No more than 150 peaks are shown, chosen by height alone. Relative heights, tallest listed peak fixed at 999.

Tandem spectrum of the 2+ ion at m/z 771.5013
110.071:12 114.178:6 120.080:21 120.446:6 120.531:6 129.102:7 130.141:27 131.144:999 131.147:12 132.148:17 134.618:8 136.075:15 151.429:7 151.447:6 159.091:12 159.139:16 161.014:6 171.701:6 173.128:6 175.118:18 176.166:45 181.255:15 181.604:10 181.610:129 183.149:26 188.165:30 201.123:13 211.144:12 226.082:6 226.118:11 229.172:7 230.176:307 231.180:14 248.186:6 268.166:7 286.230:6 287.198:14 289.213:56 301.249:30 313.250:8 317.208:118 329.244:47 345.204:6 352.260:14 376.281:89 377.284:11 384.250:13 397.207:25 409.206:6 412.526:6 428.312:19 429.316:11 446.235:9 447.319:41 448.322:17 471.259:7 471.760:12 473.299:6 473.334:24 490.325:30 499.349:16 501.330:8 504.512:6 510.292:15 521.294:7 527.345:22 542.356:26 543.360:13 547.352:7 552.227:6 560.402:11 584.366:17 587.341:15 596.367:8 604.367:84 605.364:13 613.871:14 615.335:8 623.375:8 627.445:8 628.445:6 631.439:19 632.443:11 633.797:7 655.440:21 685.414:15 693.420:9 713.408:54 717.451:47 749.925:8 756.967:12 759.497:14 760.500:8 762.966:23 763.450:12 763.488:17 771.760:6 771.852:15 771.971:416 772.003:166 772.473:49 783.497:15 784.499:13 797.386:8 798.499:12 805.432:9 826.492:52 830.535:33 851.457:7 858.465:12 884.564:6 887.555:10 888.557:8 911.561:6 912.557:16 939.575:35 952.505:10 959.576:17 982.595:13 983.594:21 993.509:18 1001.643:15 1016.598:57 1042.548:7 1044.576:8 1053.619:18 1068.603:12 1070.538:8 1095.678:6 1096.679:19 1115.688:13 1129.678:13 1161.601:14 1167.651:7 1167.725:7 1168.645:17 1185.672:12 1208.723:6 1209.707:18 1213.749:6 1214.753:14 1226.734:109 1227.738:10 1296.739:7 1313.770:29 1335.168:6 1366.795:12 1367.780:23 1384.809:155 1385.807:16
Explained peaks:
- y1+, 376.281
- y2+, 447.319
- y3+, 560.402
- y4+, 631.439
- y5+, 759.497
- y6+, 887.555
- y9+, 1213.749
- b1+, 329.244
- b2+, 428.312
- b3+, 542.356
- b4+, 655.440
- b5+, 783.497
- b6+, 911.561
- b7+, 982.595
- b8+, 1095.678
- a1+, 301.249
- a4+, 627.445
- reporter, 130.141
- reporter, 131.144
- reporter, 131.147
- reporter M+1, 132.148
- y1+ M+1, 377.284
- b2+ M+1, 429.316
- y2+ M+1, 448.322
- b3+ M+1, 543.360
- a4+ M+1, 628.445
- y4+ M+1, 632.443
- y5+ M+1, 760.500
- b5+ M+1, 784.499
- y6+ M+1, 888.557
Candidate sequences:
  (+229.16)-VVNLQQAIAK(+229.16), 0.99
Mods: a TMT 6/10/11-plex tag on the N-terminus and a TMT 6/10/11-plex tag on K10 | Elemental formula: C64[13C]8H126N16[15N]2O18 | Monoisotopic mass: 1540.9707 Da | Error: +11.3 ppm | Cleavages seen: 9 of 9 | From protein: D-cysteine desulfhydrase (dcyD, Q8XBC7) | Location: 231-240

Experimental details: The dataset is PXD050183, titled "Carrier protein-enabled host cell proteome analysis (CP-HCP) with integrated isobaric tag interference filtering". The sample under study is from Escherichia coli. Enzyme used for proteolysis: trypsin. Fragmentation by HCD; spectra measured on Orbitrap Fusion.